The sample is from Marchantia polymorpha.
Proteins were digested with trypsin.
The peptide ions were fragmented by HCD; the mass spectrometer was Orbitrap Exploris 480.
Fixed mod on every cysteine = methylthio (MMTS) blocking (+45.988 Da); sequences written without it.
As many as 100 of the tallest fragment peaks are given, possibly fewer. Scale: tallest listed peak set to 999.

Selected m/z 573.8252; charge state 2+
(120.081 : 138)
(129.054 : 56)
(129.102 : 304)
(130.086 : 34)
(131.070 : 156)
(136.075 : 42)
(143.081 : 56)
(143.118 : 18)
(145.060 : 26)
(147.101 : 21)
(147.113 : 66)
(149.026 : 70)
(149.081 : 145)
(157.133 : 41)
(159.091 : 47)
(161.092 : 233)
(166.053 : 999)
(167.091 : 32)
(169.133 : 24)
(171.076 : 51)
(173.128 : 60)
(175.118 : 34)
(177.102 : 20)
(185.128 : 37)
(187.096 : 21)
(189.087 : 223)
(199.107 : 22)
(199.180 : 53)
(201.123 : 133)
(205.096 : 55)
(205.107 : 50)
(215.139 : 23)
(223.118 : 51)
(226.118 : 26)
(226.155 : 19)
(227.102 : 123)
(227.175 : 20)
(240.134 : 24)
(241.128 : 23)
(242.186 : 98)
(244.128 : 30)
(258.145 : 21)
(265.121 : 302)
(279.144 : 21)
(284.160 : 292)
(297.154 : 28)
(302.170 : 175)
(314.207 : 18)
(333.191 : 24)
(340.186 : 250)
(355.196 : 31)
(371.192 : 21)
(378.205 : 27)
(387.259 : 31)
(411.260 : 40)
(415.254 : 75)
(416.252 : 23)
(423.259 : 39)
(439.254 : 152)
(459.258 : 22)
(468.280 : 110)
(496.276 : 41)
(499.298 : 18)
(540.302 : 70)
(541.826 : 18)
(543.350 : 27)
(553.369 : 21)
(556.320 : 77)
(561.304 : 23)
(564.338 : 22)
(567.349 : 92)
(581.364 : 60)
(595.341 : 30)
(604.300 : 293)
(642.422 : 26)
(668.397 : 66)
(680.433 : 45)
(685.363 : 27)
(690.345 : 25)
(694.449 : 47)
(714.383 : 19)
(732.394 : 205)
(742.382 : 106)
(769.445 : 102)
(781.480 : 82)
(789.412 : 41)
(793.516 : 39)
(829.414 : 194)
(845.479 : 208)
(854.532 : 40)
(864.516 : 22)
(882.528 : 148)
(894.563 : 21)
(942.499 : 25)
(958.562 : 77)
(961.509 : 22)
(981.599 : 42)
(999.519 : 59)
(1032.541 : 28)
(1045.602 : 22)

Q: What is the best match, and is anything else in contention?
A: TSILKPEIVM[+15.9949] (high, 99%)

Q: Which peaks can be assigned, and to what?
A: a2 at 161.092, y1 at 166.053, b2-H2O at 171.076, b2 at 189.087, internal-PE-CO at 199.107, internal-IL-CO at 199.180, y2-CH4SO at 201.123, internal-KP at 226.155, internal-PE at 227.102, internal-IL at 227.175, internal-LK at 242.186, y2 at 265.121, b3-H2O at 284.160, b3 at 302.170, y3-CH4SO at 314.207, internal-PEI at 340.186, internal-KPE at 355.196, y3 at 378.205, a4 at 387.259, b4 at 415.254, internal-PEIV at 439.254, internal-LKPE at 468.280, y5-CH4SO at 540.302, prec-CH4SO(2+) at 541.826, b5 at 543.350, y5 at 604.300, y6-CH4SO at 668.397, y6-H2O at 714.383, y6 at 732.394, b7 at 769.445, y7-CH4SO at 781.480, y7 at 845.479, a8 at 854.532, b8-H2O at 864.516, b8 at 882.528, y8-CH4SO at 894.563, y8 at 958.562, b9 at 981.599, y9 at 1045.602
Likely co-fragmented peptide: LDKVEDLWK [z=2] - y1 at 147.113, y2 at 333.191, y4 at 561.304, y5 at 690.345, y6 at 789.412, b8 at 999.519, y8 at 1032.541